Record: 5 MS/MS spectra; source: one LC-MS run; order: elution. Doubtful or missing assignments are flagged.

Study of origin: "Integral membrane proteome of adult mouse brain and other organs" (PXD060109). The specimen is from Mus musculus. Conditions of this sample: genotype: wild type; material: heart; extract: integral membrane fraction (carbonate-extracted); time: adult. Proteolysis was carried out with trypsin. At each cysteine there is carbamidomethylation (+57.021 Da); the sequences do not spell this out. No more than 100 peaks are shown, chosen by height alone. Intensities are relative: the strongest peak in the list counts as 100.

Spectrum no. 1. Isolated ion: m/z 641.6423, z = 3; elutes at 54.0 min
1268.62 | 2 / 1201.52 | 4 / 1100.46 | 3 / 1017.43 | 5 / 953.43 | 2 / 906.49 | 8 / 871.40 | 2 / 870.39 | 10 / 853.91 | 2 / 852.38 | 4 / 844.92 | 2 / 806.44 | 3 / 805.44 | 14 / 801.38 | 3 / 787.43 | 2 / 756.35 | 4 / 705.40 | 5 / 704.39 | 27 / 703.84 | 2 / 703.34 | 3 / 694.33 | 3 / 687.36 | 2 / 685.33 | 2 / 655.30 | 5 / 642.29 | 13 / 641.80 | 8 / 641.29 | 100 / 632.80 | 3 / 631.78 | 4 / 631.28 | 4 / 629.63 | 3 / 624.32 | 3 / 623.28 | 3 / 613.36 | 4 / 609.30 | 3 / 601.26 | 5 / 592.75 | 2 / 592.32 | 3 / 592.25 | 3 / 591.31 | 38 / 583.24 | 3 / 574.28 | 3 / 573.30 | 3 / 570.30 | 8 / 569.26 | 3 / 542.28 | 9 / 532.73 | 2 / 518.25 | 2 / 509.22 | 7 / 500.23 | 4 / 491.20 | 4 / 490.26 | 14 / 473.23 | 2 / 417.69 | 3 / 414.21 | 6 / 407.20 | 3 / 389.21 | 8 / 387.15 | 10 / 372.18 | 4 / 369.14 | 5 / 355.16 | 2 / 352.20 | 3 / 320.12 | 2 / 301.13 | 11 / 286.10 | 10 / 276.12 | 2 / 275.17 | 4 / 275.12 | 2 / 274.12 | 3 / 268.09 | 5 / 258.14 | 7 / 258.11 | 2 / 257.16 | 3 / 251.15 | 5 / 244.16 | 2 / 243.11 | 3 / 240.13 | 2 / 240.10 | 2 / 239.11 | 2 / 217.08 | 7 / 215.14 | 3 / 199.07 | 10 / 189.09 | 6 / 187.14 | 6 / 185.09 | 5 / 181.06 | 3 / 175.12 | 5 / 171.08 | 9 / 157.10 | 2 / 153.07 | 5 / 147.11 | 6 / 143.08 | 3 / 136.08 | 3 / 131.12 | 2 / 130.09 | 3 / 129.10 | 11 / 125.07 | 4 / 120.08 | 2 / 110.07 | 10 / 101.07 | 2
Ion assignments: 147.11 = y1 +K | 275.17 = y2 +Q | 389.21 = y3 +N | 490.26 = y4 +T | 591.31 = y5 +T | 704.39 = y6 +L | 805.44 = y7 +T | 906.49 = y8 +T | 1268.62 = y11 +TNM[Oxidation] | 703.34 = y12++ +H | 853.91 = y15++ +STL | 217.08 = b2 +[Formyl]-ST | 518.25 = b5 +STL | 655.30 = b6 +H | 756.35 = b7 +T | 870.39 = b8 +N | 1017.43 = b9 +M[Oxidation] | 509.22 = b9++ | 129.10 = y1-H2O | 130.09 = y1-NH3 | 257.16 = y2-H2O | 258.14 = y2-NH3 | 372.18 = y3-NH3 | 473.23 = y4-NH3 | 574.28 = y5-NH3 | 687.36 = y6-NH3 | 787.43 = y7-H2O | 694.33 = y12-H2O++ | 844.92 = y15-H2O++ | 199.07 = b2-H2O | 286.10 = b3-H2O | 387.15 = b4-H2O | 500.23 = b5-H2O | 852.38 = b8-H2O | 953.43 = b9-CH4SO | 1100.46 = b10-H2O | 1201.52 = b11-H2O | 601.26 = b11-H2O++ | 189.09 = a2 | 276.12 = a3 | 187.14 = int. TL-CO | 215.14 = int. TL | 239.11 = int. HT | 243.11 = int. NQ | 251.15 = int. LH | 352.20 = int. TLH | 101.07 = imm. Q | 110.07 = imm. H | 592.32 = y5 M+1 | 703.84 = y12++ M+1 | 705.40 = y6 M+1 | 806.44 = y7 M+1 | 871.40 = b8 M+1
Leading candidate: [Formyl]-STSTLHTNM[Oxidation]TTLTTNQK - 0.35; S[Formyl]TSTLHTNM[Oxidation]TTLTTNQK - 0.30; ST[Formyl]STLHTNM[Oxidation]TTLTTNQK - 0.15; STS[Formyl]TLHTNM[Oxidation]TTLTTNQK - 0.05
Neutral mass: 1921.905 Da

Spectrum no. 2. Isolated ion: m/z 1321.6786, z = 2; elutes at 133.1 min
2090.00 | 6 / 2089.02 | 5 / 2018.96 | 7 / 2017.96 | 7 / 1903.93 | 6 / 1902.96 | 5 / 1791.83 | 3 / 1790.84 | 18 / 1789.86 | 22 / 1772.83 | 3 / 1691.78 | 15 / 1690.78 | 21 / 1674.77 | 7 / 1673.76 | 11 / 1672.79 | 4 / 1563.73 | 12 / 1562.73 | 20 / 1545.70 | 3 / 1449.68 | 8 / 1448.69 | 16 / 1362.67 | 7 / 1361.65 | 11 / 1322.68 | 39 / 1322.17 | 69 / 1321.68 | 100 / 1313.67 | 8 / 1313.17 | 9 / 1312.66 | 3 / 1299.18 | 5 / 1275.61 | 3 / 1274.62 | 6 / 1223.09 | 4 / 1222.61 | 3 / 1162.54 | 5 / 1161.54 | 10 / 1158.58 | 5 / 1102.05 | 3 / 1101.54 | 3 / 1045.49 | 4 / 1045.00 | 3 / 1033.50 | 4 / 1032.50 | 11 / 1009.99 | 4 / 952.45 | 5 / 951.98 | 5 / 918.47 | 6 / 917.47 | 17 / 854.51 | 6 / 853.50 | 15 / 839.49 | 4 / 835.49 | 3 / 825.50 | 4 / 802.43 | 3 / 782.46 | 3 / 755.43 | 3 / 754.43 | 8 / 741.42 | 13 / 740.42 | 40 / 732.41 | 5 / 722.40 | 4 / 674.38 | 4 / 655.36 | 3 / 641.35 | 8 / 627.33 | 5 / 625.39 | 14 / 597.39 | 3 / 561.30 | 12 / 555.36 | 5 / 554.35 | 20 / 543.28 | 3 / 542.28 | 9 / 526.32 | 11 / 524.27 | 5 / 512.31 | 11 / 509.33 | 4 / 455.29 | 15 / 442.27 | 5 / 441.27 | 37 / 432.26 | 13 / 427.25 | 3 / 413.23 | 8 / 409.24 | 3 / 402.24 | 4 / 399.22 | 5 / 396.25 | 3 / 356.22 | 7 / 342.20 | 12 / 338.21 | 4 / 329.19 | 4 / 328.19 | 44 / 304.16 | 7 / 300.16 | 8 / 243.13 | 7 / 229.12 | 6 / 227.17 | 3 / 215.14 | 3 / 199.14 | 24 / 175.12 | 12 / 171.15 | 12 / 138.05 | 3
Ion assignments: 175.12 = y1 +R | 304.16 = y2 +E | 432.26 = y3 +K | 561.30 = y4 +E | 674.38 = y5 +I | 802.43 = y6 +Q | 917.47 = y7 +S[Formyl] | 1032.50 = y8 +D | 1161.54 = y9 +E | 1274.62 = y10 +L | 1361.65 = y11 +S | 1448.69 = y12 +S | 1562.73 = y13 +N | 1690.78 = y14 +Q | 1789.86 = y15 +V | 1902.96 = y16 +I | 951.98 = y16++ | 2017.96 = y17 +D | 2089.02 = y18 +A | 1045.00 = y18++ | 1101.54 = y19++ +L | 1222.61 = y21++ +EL | 199.14 = b2 +VV | 328.19 = b3 +E | 441.27 = b4 +L | 554.35 = b5 +L | 625.39 = b6 +A | 740.42 = b7 +D | 853.50 = b8 +I | 543.28 = y4-H2O | 1545.70 = y13-NH3 | 1672.79 = y14-H2O | 1673.76 = y14-NH3 | 1772.83 = y15-NH3 | 722.40 = b7-H2O | 835.49 = b8-H2O | 171.15 = a2 | 825.50 = a8 | 1312.66 = p-H2O++ | 1313.17 = p-NH3++ | 1321.68 = p++ | 215.14 = int. EL-CO | 227.17 = int. LL | 229.12 = int. VE | 243.13 = int. EL | 300.16 = int. LAD | 338.21 = int. ELL-H2O | 342.20 = int. VEL | 356.22 = int. ELL | 399.22 = int. ADIV | 427.25 = int. ELLA | 455.29 = int. VELL | 329.19 = b3 M+1 | 442.27 = b4 M+1 | 555.36 = b5 M+1 | 741.42 = b7 M+1 | 854.51 = b8 M+1 | 918.47 = y7 M+1 | 1033.50 = y8 M+1 | 1162.54 = y9 M+1 | 1275.61 = y10 M+1 | 1313.67 = p-NH3++ M+1 | 1322.17 = p++ M+1 | 1322.68 = p++ M+2 | 1449.68 = y12 M+1 | 1563.73 = y13 M+1 | 1674.77 = y14-NH3 M+1 | 1691.78 = y14 M+1 | 2018.96 = y17 M+1
Leading candidate: VVELLADIVQNSSLEDS[Formyl]QIEKER - 0.90
Molecular formula: C112H188N30O43
Precursor error: -0.8 ppm
Neutral mass: 2641.343 Da

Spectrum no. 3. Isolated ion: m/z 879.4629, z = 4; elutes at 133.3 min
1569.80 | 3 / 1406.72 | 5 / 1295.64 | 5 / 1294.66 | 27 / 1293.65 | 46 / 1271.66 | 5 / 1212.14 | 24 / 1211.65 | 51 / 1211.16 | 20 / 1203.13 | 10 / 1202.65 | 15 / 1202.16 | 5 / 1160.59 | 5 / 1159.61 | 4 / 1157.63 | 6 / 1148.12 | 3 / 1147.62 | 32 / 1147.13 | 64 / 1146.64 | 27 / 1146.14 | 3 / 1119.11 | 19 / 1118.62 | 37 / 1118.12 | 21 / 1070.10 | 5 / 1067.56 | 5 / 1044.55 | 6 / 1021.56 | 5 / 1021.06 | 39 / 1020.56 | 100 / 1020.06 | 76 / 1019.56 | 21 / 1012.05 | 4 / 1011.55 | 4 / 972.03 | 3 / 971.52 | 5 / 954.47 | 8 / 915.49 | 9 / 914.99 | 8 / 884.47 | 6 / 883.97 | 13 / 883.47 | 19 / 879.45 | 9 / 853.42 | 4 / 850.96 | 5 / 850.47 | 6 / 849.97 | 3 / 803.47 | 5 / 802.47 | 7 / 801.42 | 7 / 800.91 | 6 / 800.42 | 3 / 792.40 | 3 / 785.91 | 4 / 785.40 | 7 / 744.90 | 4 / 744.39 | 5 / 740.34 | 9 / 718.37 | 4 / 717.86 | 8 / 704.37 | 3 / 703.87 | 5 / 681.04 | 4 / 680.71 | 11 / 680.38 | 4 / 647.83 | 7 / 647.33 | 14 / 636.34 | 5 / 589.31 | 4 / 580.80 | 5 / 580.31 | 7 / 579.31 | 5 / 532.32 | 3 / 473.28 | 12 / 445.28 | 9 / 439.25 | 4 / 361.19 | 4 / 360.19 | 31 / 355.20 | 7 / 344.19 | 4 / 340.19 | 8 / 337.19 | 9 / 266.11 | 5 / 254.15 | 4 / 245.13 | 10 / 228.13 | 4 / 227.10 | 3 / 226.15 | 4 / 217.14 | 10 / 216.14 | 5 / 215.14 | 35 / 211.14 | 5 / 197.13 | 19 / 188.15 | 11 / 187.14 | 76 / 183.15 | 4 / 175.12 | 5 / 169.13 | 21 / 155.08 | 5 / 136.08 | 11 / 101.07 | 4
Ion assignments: 175.12 = y1 +R | 740.34 = y7 | 853.42 = y8 +I | 954.47 = y9 +T | 1067.56 = y10 +I | 1293.65 = y12 +PE | 647.33 = y12++ | 1406.72 = y13 +L | 703.87 = y13++ | 1569.80 = y14 +Y | 785.40 = y14++ | 883.47 = y16++ +PV | 589.31 = y16+++ | 245.13 = b2 +ML | 1044.55 = b9 | 1157.63 = b10 +L | 579.31 = b10++ | 1271.66 = b11 +N | 636.34 = b11++ | 717.86 = b12++ +Y | 914.99 = b16-H2O++ | 217.14 = a2 | 340.19 = int. LPE | 360.19 = int. PVY | 473.28 = int. IPVY | 101.07 = imm. Q | 136.08 = imm. Y | 361.19 = int. PVY M+1 | 647.83 = y12++ M+1 | 704.37 = y13++ M+1 | 718.37 = b12++ M+1 | 785.91 = y14++ M+1 | 883.97 = y16++ M+1 | 884.47 = y16++ M+2 | 915.49 = b16-H2O++ M+1 | 1294.66 = y12 M+1
Leading candidate: MLVQDKTEVLNYTTIPVYLPEITIGAHQGS[Formyl]R - 0.85; none of these - 0.15
Molecular formula: C157H252N40O49S
Precursor error: +1.3 ppm
Neutral mass: 3513.822 Da

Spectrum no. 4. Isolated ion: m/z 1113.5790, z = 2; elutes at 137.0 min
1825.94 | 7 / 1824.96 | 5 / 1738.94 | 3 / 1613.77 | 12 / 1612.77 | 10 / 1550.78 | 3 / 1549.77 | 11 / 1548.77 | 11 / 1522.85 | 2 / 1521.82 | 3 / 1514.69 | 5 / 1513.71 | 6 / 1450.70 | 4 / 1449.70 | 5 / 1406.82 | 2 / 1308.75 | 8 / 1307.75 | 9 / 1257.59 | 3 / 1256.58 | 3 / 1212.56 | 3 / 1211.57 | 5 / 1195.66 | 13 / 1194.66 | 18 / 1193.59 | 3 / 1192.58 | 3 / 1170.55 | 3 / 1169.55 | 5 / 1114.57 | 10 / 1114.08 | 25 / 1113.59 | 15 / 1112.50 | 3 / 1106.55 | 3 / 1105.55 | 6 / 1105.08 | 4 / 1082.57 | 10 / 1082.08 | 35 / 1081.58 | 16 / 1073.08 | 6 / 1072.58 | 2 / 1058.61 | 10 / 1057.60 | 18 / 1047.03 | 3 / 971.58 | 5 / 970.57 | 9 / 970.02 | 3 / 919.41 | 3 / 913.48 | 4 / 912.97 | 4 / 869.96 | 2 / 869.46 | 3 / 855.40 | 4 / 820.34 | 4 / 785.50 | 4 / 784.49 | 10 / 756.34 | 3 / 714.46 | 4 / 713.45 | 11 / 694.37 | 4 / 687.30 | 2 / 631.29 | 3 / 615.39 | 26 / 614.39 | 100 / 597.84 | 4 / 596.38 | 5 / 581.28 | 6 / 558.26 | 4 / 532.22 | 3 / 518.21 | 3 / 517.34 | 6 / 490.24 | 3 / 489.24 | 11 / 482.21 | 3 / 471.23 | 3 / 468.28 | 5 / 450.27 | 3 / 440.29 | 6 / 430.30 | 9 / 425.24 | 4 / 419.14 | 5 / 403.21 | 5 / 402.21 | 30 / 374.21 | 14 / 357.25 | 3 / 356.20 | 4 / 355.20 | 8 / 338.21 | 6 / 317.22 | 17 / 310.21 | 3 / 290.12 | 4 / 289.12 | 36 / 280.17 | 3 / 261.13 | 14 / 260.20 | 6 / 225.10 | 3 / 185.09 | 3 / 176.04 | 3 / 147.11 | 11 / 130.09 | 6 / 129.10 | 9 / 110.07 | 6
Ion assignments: 147.11 = y1 +K | 260.20 = y2 +L | 317.22 = y3 +G | 430.30 = y4 +L | 517.34 = y5 +S | 614.39 = y6 +P | 713.45 = y7 +V | 784.49 = y8 +A | 970.57 = y9 +W | 1057.60 = y10 +S | 1194.66 = y11 +H | 597.84 = y11++ | 1307.75 = y12 +L | 1406.82 = y13 +V | 869.46 = y16++ +SED | 1824.96 = y17 +S | 912.97 = y17++ | 176.04 = b1 +[Formyl]-M[Oxidation] | 289.12 = b2 +L | 402.21 = b3 +I | 489.24 = b4 +S | 820.34 = b7 +SED | 919.41 = b8 +V | 1169.55 = b10 +LH | 1256.58 = b11 +S | 1513.71 = b13 +WA | 1612.77 = b14 +V | 129.10 = y1-H2O | 130.09 = y1-NH3 | 596.38 = y6-H2O | 338.21 = b3-CH4SO | 425.24 = b4-CH4SO | 471.23 = b4-H2O | 558.26 = b5-H2O | 687.30 = b6-H2O | 756.34 = b7-CH4SO | 1105.55 = b10-CH4SO | 1192.58 = b11-CH4SO | 1449.70 = b13-CH4SO | 1548.77 = b14-CH4SO | 261.13 = a2 | 374.21 = a3 | 1081.58 = p-CH4SO++ | 185.09 = int. PS | 225.10 = int. HS | 355.20 = int. AVPS | 419.14 = int. SSED | 468.28 = int. PSLGL | 482.21 = int. HSWA | 110.07 = imm. H | 290.12 = b2 M+1 | 356.20 = int. AVPS M+1 | 403.21 = b3 M+1 | 490.24 = b4 M+1 | 615.39 = y6 M+1 | 714.46 = y7 M+1 | 785.50 = y8 M+1 | 869.96 = y16++ M+1 | 913.48 = y17++ M+1 | 971.58 = y9 M+1 | 1058.61 = y10 M+1 | 1082.08 = p-CH4SO++ M+1 | 1082.57 = p-CH4SO++ M+2 | 1106.55 = b10-CH4SO M+1 | 1170.55 = b10 M+1 | 1193.59 = b11-CH4SO M+1 | 1195.66 = y11 M+1 | 1257.59 = b11 M+1 | 1308.75 = y12 M+1 | 1450.70 = b13-CH4SO M+1 | 1549.77 = b14-CH4SO M+1 | 1550.78 = b14-CH4SO M+2 | 1613.77 = b14 M+1
Leading candidate: [Formyl]-M[Oxidation]LISSEDVLHSWAVPSLGLK - 0.90
Molecular formula: C100H160N24O31S
Precursor error: +1.5 ppm
Neutral mass: 2225.143 Da

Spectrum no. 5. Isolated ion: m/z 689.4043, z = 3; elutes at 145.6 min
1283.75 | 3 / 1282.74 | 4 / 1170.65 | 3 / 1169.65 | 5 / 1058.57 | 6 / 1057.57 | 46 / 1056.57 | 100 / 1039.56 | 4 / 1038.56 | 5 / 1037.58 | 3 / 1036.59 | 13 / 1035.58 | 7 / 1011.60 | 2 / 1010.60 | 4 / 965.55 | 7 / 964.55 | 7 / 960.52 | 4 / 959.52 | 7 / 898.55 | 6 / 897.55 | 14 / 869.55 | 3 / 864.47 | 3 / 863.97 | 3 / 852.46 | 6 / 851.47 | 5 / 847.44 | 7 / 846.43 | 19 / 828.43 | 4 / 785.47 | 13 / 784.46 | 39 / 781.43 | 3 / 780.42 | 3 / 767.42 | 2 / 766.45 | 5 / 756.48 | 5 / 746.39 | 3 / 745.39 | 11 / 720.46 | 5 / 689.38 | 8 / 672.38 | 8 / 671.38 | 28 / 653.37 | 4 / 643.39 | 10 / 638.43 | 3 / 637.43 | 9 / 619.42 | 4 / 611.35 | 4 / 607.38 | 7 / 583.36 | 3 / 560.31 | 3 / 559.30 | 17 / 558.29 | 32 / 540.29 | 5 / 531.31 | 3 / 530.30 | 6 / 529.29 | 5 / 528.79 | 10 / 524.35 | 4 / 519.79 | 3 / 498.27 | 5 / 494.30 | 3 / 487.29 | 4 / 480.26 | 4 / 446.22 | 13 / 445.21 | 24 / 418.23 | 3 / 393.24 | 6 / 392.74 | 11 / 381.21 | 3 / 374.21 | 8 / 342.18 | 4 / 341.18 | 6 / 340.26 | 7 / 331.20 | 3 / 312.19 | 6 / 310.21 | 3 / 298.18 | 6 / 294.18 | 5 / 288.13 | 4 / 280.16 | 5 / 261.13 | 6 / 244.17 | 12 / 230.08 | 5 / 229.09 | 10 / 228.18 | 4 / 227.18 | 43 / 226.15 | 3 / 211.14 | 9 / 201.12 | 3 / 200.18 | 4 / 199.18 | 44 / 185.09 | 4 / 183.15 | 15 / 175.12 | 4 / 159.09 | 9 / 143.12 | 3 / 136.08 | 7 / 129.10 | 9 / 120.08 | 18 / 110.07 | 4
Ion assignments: 244.17 = y2 +PK | 331.20 = y3 +S | 446.22 = y4 +S[Formyl] | 745.39 = y6 +WL | 846.43 = y7 +T | 959.52 = y8 +L | 480.26 = y8++ | 1056.57 = y9 +P | 528.79 = y9++ | 1169.65 = y10 +L | 1282.74 = y11 +L | 863.97 = y15++ | 227.18 = b2 +II | 340.26 = b3 +L | 524.35 = b5 +PS | 637.43 = b6 +L | 784.46 = b7 +M[Oxidation] | 897.55 = b8 +L | 129.10 = y1-H2O | 226.15 = y2-H2O | 828.43 = y7-H2O | 1038.56 = y9-H2O | 519.79 = y9-H2O++ | 619.42 = b6-H2O | 720.46 = b7-CH4SO | 766.45 = b7-H2O | 199.18 = a2 | 869.55 = a8 | 183.15 = int. LP-CO | 185.09 = int. PS | 201.12 = int. SL | 211.14 = int. LP | 261.13 = int. LM[Oxidation] | 280.16 = int. LPS-H2O | 288.13 = int. TW | 294.18 = int. PLT-H2O | 298.18 = int. LPS | 312.19 = int. PLT | 374.21 = int. LM[Oxidation]L | 445.21 = int. PSLM[Oxidation] | 487.29 = int. LM[Oxidation]LL | 498.27 = int. PLTW | 558.29 = int. PSLM[Oxidation]L | 611.35 = int. PLTWL | 671.38 = int. PSLM[Oxidation]LL | 159.09 = imm. W | 200.18 = a2 M+1 | 228.18 = b2 M+1 | 529.29 = y9++ M+1 | 638.43 = b6 M+1 | 672.38 = int. PSLM[Oxidation]LL M+1 | 746.39 = y6 M+1 | 785.47 = b7 M+1 | 847.44 = y7 M+1 | 864.47 = y15++ M+1 | 898.55 = b8 M+1 | 960.52 = y8 M+1 | 1039.56 = y9-H2O M+1 | 1057.57 = y9 M+1 | 1058.57 = y9 M+2 | 1170.65 = y10 M+1 | 1283.75 = y11 M+1
Leading candidate: IILPSLM[Oxidation]LLPLTWLS[Formyl]SPK - 0.65; IILPSLM[Oxidation]LLPLTWLSS[Formyl]PK - 0.25
Neutral mass: 2065.191 Da